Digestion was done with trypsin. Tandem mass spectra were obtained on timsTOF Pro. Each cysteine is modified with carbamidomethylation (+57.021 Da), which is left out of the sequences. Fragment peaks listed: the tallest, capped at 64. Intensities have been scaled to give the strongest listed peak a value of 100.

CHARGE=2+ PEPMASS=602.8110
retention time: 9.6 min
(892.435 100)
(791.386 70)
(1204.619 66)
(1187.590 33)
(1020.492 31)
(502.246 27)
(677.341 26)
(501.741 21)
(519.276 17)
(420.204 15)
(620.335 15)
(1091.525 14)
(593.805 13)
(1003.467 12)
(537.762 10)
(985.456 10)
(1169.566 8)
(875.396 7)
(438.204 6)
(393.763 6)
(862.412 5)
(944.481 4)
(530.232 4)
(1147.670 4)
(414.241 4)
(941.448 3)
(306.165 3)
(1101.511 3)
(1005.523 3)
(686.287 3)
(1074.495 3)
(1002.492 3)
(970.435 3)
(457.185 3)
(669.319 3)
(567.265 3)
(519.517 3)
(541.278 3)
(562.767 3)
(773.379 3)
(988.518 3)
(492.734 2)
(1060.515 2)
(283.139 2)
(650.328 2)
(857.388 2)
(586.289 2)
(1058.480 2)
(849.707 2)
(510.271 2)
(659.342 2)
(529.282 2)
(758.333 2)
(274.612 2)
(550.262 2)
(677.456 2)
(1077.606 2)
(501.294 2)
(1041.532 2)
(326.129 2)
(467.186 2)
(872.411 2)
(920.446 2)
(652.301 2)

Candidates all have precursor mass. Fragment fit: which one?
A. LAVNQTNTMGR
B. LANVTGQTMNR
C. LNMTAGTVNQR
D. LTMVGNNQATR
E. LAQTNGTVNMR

E fits best. Compare the matched b and y ions: 2 for A, 3 for B, 1 for C, 1 for D and 9 for E.

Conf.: 0.99
Peaks accounted for: 306.17 y2 +MR | 420.20 y3 +N | 519.28 y4 +V | 677.34 y6 +GT | 791.39 y7 +N | 892.44 y8 +T | 1020.49 y9 +Q | 1091.53 y10 +A | 414.24 b4 | 502.25 y4-NH3 | 659.34 y6-H2O | 773.38 y7-H2O | 875.40 y8-NH3 | 438.20 y8-NH3++ | 1002.49 y9-H2O | 1003.47 y9-NH3 | 501.74 y9-H2O++ | 1074.50 y10-NH3 | 537.76 y10-NH3++ | 510.27 b5-H2O | 669.32 b7-NH3 | 593.81 p-H2O++ | 1204.62 p